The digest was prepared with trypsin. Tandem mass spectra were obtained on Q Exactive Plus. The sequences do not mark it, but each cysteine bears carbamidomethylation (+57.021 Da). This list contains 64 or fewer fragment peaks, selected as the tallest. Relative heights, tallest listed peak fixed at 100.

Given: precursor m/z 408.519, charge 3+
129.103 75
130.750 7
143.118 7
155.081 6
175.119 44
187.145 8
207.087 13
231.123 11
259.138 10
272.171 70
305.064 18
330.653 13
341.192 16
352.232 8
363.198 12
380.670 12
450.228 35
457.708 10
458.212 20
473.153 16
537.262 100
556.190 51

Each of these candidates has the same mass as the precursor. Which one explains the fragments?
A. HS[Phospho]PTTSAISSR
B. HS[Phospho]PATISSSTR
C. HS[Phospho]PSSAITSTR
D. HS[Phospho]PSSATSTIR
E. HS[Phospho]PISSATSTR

Candidate B.

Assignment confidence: secure, 99%
Assignments:
537.262	y5
556.190	b5-H2O
175.119	y1
450.228	y4
305.064	b2
473.153	b4
207.087	b2-H3PO4
363.198	y3
259.138	y2-NH3